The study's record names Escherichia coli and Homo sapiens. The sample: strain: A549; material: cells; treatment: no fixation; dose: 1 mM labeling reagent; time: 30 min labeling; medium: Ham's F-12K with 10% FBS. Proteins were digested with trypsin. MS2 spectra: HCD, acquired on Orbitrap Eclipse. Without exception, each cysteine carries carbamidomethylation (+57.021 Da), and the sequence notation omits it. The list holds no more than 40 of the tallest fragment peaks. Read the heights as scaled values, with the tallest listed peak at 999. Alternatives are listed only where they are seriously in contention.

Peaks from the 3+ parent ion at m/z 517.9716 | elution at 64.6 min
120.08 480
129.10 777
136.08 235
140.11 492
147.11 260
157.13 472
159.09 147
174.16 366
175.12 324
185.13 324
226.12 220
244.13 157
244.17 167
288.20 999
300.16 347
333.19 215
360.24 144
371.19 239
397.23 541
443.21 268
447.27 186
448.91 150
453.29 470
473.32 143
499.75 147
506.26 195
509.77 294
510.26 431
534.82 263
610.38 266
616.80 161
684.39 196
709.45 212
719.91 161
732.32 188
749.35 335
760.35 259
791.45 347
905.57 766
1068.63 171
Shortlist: {"LADK(prop)YPVVHIGKR": "90%"}
PTMs: propionylation on K4 | Elemental formula: C72H118N20O18 | Theoretical neutral mass: 1550.8933 Da | Mass error: -0.2 ppm | Intensity explained: 38% | Protein match: Procollagen-lysine,2-oxoglutarate 5-dioxygenase 2 (PLOD2, O00469) | Residues whose order the peaks leave open: P6-V7, G11-K12
Annotated peaks:
| m/z | ion |
|---|---|
| 136.08 | Imm-Y |
| 157.13 | a2 |
| 175.12 | y1 |
| 185.13 | b2 |
| 300.16 | b3 |
| 360.24 | y3 |
| 371.19 | int(ADK(prop)) |
| 453.29 | y8++ |
| 473.32 | y4 |
| 534.82 | y9++ |
| 610.38 | y5 |
| 684.39 | y11++ |
| 709.45 | y6 |
| 719.91 | y12++ |
| 905.57 | y8 |
| 1068.63 | y9 |